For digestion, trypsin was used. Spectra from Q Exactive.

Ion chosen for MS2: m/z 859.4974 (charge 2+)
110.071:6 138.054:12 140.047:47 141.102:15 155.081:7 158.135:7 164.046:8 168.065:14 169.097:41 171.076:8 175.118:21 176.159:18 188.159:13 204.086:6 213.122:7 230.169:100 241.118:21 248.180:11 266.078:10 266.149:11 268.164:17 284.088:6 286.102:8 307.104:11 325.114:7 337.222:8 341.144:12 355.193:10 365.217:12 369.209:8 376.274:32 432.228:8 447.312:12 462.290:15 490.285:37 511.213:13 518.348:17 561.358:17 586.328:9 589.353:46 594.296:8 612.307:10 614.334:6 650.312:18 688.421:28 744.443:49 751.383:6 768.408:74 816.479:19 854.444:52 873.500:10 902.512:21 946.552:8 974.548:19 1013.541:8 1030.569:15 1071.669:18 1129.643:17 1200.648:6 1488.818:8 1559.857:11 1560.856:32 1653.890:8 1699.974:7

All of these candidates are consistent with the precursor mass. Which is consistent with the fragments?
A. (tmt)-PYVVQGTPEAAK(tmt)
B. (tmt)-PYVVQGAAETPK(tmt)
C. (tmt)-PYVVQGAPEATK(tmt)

A, sequence (tmt)-PYVVQGTPEAAK(tmt). Count the b and y ions that match: 14 for A, 9 for B and 9 for C.

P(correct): 99%
Fragment annotation:
mz,ion
230.169,tag ion
376.274,y1
447.312,y2
462.290,a2
490.285,b2
518.348,y3
561.358,a3
589.353,b3
688.421,b4
744.443,y5
816.479,b5
873.500,b6
902.512,y7
946.552,a7
974.548,b7
1013.541,y8-NH3
1030.569,y8
1129.643,y9
1200.648,b9